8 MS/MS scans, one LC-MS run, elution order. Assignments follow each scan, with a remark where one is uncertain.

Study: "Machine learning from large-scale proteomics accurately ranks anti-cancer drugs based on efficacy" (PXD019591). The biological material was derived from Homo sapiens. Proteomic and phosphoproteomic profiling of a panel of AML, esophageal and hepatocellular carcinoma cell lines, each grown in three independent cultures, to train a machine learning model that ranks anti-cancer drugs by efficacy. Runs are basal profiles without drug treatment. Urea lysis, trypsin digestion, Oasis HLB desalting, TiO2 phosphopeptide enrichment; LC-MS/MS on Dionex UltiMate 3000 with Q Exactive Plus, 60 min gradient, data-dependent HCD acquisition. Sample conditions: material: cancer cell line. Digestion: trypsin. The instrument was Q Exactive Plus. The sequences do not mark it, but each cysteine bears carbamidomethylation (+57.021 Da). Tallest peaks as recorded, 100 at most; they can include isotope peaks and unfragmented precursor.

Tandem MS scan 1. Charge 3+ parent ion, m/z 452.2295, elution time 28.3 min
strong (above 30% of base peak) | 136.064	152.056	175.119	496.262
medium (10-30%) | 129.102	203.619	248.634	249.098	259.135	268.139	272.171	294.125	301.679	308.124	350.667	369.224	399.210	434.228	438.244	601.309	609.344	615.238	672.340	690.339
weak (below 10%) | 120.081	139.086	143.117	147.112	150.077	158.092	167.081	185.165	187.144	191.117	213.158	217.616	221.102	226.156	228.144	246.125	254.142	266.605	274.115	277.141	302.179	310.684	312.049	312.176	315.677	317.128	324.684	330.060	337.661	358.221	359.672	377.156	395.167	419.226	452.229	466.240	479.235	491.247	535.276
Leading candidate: RAS[Phospho]HTLLPSHR
Match probability: 0.99
Competing matches: nothing close
Source protein: Apoptotic chromatin condensation inducer in the nucleus (ACIN1, Q9UKV3); Residues whose order the peaks leave open: R1-A2, S3-H4
Peak labels: 175.119 (y1); 312.176 (y2); 399.210 (y3); 496.262 (y4); 248.634 (y4^2); 609.344 (y5); 228.144 (b2); 266.605 (b4^2); 317.128 (b5^2); 158.092 (y1-NH3); 479.235 (y4-NH3); 434.228 (b4-H3PO4); 217.616 (b4-H3PO4^2); 535.276 (b5-H3PO4); 615.238 (b5-H2O); 268.139 (b5-H3PO4^2); 308.124 (b5-H2O^2); 324.684 (b6-H3PO4^2); 452.229 (p^3)

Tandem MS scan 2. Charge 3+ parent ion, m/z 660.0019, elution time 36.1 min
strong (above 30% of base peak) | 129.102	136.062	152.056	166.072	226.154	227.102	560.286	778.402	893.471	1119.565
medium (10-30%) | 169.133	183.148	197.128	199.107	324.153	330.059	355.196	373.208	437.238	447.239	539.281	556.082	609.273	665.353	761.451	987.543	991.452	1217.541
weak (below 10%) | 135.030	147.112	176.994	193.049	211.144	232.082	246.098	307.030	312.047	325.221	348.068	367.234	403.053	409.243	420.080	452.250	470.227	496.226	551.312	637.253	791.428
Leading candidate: VPKPEPIPEPKEPS[Phospho]PEK
Match probability: 0.99
Competing matches: nothing close
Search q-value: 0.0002; Source protein: Serine/arginine repetitive matrix protein 1 (SRRM1, Q8IYB3); Residues whose order the peaks leave open: V1-P2, P4-E5, P6-I7, P8-E9, P10-E12, P13-S14, P15-E16
Peak labels: 147.112 (y1); 373.208 (y3); 637.253 (y5); 991.452 (y8); 496.226 (y8^2); 1217.541 (y10); 609.273 (y10^2); 197.128 (b2); 325.221 (b3); 551.312 (b5); 761.451 (b7); 987.543 (b9); 129.102 (y1-H2O); 355.196 (y3-H2O); 539.281 (y5-H3PO4); 893.471 (y8-H3PO4); 447.239 (y8-H3PO4^2); 1119.565 (y10-H3PO4); 560.286 (y10-H3PO4^2); 665.353 (y12-H3PO4^2); 778.402 (y14-H3PO4^2); 169.133 (a2); 183.148 (int(PI-CO)); 199.107 (int(PE-CO)); 211.144 (int(PI)); 226.154 (int(PK)); 227.102 (int(PE)); 324.153 (int(PEP)); 437.238 (int(PEPI)); 452.250 (int(PKPE))

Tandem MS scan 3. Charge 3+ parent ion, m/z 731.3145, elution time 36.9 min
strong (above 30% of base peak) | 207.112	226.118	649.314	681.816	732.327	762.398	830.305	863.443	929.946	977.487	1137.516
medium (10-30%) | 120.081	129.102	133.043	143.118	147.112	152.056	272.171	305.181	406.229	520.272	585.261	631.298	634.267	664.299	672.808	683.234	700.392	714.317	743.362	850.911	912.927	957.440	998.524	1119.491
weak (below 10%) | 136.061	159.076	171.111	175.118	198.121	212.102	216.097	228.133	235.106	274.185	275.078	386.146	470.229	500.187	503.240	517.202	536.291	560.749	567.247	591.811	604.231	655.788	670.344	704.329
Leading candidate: KS[Phospho]GSQDFPQCNTIENTGTK
Match probability: 0.70
Competing matches: KSGS[Phospho]QDFPQCNTIENTGTK (0.30)
The peaks do not settle the modification site.
Source protein: Protein ITPRID2 (ITPRID2, P28290)
Peak labels for the first candidate: 147.112 (y1); 305.181 (y3); 406.229 (y4); 520.272 (y5); 649.314 (y6); 762.398 (y7); 863.443 (y8); 977.487 (y9); 1137.516 (y10); 681.816 (y12^2); 683.234 (b6); 830.305 (b7); 129.102 (y1-H2O); 503.240 (y5-NH3); 631.298 (y6-H2O); 560.749 (y10-NH3^2); 672.808 (y12-H2O^2); 198.121 (b2-H3PO4); 470.229 (b5-H3PO4); 585.261 (b6-H3PO4); 957.440 (b9-H3PO4); 159.076 (int(TG)); 216.097 (int(SQ)); 226.118 (int(PQ)); 275.078 (int(CN)); 386.146 (int(PQC)); 500.187 (int(PQCN)); 714.317 (int(PQCNTI)); 120.081 (imm. F); 133.043 (imm. C(cam))

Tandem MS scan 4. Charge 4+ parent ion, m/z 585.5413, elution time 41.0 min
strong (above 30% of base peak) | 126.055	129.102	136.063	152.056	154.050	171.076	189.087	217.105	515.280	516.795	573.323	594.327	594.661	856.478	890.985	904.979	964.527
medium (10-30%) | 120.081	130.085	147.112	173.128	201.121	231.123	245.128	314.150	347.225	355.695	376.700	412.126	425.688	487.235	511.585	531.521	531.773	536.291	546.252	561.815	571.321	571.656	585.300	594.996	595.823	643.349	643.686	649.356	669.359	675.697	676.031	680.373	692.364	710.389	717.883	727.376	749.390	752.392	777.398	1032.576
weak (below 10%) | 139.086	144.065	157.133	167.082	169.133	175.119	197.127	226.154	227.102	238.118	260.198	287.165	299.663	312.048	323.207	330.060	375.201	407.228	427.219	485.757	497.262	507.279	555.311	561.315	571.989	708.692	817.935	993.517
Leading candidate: SEPFS[Phospho]PSLRPEPPKHPESIK
Match probability: 0.85
Competing matches: nothing close
Source protein: Bromodomain-containing protein 4 (BRD4, O60885); Residues whose order the peaks leave open: S1-E2, P3-S5, P6-E11, P12-K14, P16-E17
Peak labels: 147.112 (y1); 260.198 (y2); 347.225 (y3); 573.323 (y5); 287.165 (y5^2); 710.389 (y6); 355.695 (y6^2); 1032.576 (y9); 516.795 (y9^2); 856.478 (y15^2); 571.321 (y15^3); 531.521 (y18^4); 129.102 (y1-H2O); 130.085 (y1-NH3); 555.311 (y5-H2O); 692.364 (y6-H2O); 890.985 (y16-H3PO4^2); 964.527 (y17-H3PO4^2); 189.087 (a2); 323.207 (int(PPK)); 412.126 (int(PFS[Phospho])); 427.219 (int(PESI)); 680.373 (int(PSLRPE)); 120.081 (imm. F); 531.773 (y18^4 13C); 571.656 (y15^3 13C); 571.989 (y15^3 13C2)

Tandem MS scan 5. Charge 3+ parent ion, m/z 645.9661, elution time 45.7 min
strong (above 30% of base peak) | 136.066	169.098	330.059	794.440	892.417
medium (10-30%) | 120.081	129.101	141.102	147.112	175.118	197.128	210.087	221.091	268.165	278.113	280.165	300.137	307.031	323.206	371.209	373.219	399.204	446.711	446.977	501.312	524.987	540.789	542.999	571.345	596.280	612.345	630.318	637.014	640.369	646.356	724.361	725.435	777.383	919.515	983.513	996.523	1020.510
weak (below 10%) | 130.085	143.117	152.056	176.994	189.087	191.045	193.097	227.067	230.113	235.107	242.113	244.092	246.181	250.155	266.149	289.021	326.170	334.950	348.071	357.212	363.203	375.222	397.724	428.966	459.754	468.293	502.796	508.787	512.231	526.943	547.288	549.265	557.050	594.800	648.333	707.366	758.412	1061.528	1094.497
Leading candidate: KYGGISTAS[Phospho]VDFEQPTR
Match probability: 0.65
Competing matches: KYGGIS[Phospho]TASVDFEQPTR (0.10); KYGGIST[Phospho]ASVDFEQPTR (0.05)
The peaks do not settle the modification site.
Source protein: RNA-binding protein 10 (RBM10, P98175)
Peak labels for the first candidate: 175.118 (y1); 373.219 (y3); 630.318 (y5); 777.383 (y6); 892.417 (y7); 446.711 (y7^2); 707.366 (b7); 1061.528 (b11-H3PO4); 120.081 (imm. F)

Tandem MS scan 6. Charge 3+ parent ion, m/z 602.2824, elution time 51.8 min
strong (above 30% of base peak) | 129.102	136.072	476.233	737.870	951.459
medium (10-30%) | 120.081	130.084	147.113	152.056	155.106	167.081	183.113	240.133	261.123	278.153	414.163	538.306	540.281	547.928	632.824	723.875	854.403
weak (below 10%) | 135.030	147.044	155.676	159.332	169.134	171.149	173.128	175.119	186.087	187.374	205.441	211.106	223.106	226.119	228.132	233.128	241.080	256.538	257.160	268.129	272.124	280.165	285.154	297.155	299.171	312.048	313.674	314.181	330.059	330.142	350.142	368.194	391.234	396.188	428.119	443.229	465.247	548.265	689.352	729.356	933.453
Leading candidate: YPS[Phospho]LGQKPGGSDFLMK
Match probability: 0.99
Competing matches: nothing close
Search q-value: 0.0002; Source protein: Alpha-endosulfine (ENSA, O43768); Residues whose order the peaks leave open: G5-Q6, G9-D12
Peak labels: 147.113 (y1); 278.153 (y2); 391.234 (y3); 538.306 (y4); 854.403 (y8); 951.459 (y9); 476.233 (y9^2); 540.281 (y10^2); 632.824 (y12^2); 547.928 (y15^3); 261.123 (b2); 428.119 (b3); 129.102 (y1-H2O); 130.084 (y1-NH3); 933.453 (y9-H2O); 723.875 (y14-H3PO4^2); 330.142 (b3-H3PO4); 443.229 (b4-H3PO4); 233.128 (a2); 186.087 (int(GQ)); 257.160 (int(QK)); 299.171 (int(LGQ)); 314.181 (int(GQK)); 414.163 (int(PGGSD)); 120.081 (imm. F); 548.265 (y15^3 13C)

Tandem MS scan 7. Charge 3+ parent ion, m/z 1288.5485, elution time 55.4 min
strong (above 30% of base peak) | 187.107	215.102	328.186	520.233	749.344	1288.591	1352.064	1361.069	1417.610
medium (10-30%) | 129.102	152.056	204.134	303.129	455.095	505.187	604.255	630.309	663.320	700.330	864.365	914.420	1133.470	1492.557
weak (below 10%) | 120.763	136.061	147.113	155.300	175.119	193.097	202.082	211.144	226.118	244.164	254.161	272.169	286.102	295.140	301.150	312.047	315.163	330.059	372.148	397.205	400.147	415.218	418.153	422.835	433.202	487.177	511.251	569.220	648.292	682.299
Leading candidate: DVISNTSDVIGTCEAADVAQKVDEDS[Phospho]AEDTQSNDGK
Match probability: 0.90
Competing matches: nothing close
Source protein: STE20-like serine/threonine-protein kinase (SLK, Q9H2G2); Residues whose order the peaks leave open: D1-V2, N5-T6, S7-E28, N33-D34
Peak labels: 147.113 (y1); 204.134 (y2); 433.202 (y4); 520.233 (y5); 648.292 (y6); 749.344 (y7); 864.365 (y8); 215.102 (b2); 328.186 (b3); 415.218 (b4); 630.309 (b6); 129.102 (y1-H2O); 301.150 (y3-H2O); 1133.470 (y11-H3PO4); 1492.557 (y14-H3PO4); 397.205 (b4-H2O); 511.251 (b5-H2O); 187.107 (a2); 202.082 (int(SN)); 303.129 (int(SNT)); 315.163 (int(ISN)); 418.153 (int(NTSD))

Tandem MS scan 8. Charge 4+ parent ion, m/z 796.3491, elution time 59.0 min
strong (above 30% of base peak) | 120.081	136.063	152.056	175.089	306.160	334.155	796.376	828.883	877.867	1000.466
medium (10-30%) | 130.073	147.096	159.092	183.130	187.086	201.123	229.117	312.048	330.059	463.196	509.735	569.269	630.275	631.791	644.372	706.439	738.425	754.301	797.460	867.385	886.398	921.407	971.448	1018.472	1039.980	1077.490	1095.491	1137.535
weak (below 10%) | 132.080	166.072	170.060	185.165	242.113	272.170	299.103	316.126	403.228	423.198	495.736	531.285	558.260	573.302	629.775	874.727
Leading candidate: FWEVISDEHGIDPTGTYHGDS[Phospho]DLQLDR
Match probability: 0.90
Competing matches: nothing close
Source protein: Tubulin beta chain (TUBB, P07437); Residues whose order the peaks leave open: F1-W2, V4-D12, P13-D22, L25-R27
Peak labels: 403.228 (y3); 531.285 (y4); 644.372 (y5); 877.867 (y15^2); 334.155 (b2); 463.196 (b3); 1000.466 (y9-H3PO4); 1137.535 (y10-H3PO4); 569.269 (y10-H3PO4^2); 828.883 (y15-H3PO4^2); 886.398 (y16-H3PO4^2); 971.448 (y18-H3PO4^2); 1039.980 (y19-H3PO4^2); 306.160 (a2); 201.123 (int(IS)); 229.117 (int(EV)); 316.126 (int(WE)); 423.198 (int(HGID)); 120.081 (imm. F); 159.092 (imm. W)